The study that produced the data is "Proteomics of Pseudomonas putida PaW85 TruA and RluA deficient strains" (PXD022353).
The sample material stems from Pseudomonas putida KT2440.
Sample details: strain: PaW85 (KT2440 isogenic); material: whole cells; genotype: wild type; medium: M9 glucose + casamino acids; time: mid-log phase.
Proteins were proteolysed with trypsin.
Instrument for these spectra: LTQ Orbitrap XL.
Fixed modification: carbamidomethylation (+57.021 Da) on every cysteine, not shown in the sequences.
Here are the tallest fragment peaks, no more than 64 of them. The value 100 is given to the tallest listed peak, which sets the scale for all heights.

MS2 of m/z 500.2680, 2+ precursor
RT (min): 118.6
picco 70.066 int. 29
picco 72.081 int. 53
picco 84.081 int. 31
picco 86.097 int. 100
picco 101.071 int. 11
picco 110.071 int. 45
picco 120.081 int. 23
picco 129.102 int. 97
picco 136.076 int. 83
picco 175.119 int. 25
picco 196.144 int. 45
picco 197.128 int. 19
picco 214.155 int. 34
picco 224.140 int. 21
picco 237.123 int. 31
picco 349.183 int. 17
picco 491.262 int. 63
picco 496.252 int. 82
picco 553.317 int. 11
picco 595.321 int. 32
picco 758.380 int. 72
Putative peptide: QLYVFSSR, probability 99%
Mods: none
Calculated mass: 998.5185 Da
Precursor error: +2.9 ppm
Intensity explained: 67%
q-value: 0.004
From protein: Mannose-6-phosphate isomerase (PP_4860, Q88DG5)
Order taken from the database: Q1-L2
Ion assignments: 175.119 -> y1, 349.183 -> y3, 496.252 -> y4, 595.321 -> y5, 758.380 -> y6, 224.140 -> b2-H2O, 101.071 -> a1, 214.155 -> a2, 491.262 -> parent-H2O^2, 72.081 -> immonium V, 86.097 -> immonium L/I, 120.081 -> immonium F, 136.076 -> immonium Y